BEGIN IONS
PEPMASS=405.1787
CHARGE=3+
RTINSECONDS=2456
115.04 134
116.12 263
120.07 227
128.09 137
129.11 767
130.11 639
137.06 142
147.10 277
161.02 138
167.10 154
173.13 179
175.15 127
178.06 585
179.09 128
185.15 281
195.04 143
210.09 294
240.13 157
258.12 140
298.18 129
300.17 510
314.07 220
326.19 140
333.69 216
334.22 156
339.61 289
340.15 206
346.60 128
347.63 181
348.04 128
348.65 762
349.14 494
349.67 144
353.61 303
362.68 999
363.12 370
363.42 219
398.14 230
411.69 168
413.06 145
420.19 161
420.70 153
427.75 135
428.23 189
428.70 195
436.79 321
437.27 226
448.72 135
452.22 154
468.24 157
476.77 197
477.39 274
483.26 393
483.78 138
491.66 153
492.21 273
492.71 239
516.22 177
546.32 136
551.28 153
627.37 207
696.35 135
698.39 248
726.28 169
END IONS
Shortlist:
1) QEGNSDYC[+57.0215]LK, probability 90%
Mods: carbamidomethylation on C8
Theoretical neutral mass: 1212.5081 Da
Share of listed intensity explained: 12%
Bond coverage: 4 of 9
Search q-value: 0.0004
Neutral mass: 1212.514 Da
Residues the ladder does not order: Q1-E2, G3-S5, D6-Y7, C8-L9
Matched peaks: 129.11 [y1-H2O] | 147.10 [y1] | 240.13 [b2-H2O] | 258.12 [b2] | 420.19 [y3] | 516.22 [b5] | 698.39 [y5]

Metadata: The proteins underwent trypsin digestion. Fragmentation was carried out by HCD. Low-resolution MS/MS; allow 0.5 m/z on fragment masses.